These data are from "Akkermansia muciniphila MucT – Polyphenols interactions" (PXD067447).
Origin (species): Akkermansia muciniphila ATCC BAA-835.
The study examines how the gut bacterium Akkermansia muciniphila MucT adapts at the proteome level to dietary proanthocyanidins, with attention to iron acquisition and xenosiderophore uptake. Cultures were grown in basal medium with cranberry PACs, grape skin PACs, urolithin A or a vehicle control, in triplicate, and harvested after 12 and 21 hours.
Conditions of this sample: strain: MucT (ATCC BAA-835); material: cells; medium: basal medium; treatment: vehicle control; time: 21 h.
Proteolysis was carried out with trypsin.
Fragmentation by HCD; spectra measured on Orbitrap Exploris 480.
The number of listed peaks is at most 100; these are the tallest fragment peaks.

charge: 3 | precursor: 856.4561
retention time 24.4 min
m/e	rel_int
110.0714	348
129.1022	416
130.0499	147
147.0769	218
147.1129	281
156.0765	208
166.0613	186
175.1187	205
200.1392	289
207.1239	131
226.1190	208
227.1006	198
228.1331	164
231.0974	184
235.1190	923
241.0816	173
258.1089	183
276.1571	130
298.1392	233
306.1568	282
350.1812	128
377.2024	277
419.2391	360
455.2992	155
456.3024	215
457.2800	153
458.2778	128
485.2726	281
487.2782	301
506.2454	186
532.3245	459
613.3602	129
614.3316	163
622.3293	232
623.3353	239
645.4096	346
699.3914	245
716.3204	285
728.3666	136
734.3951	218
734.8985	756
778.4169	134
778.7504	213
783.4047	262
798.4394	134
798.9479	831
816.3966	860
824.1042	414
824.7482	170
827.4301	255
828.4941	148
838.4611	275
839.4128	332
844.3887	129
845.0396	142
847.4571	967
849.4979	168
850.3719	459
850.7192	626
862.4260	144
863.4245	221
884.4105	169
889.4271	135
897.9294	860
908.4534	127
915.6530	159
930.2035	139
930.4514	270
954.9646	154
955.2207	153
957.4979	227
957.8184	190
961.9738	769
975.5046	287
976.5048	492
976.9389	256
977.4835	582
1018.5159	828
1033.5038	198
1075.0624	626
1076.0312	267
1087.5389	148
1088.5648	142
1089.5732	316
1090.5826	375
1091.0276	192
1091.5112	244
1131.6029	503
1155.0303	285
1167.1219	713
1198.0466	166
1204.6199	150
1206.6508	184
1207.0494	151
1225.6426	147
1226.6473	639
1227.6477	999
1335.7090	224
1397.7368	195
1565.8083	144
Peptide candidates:
#1 PHALLLKYPGTNC[Propionamide]DVETERALR (confidence 0.65)
Peak labels: b2 (235.1190); y14++ (816.3966); y15++ (897.9294); y17++ (1018.5159); y16++ (961.9738); y20++ (1167.1219); y21-H2O++ (1226.6473); y18++ (1075.0624); y19++ (1131.6029); b5 (532.3245); y21+++ (824.1042); b4 (419.2391); immonium H (110.0714); b6 (645.4096); y8++ (487.2782); b3 (306.1568); y20+++ isotope (778.7504); y1 (175.1187); y9 (1088.5648); y20+++ (778.4169); a2 (207.1239)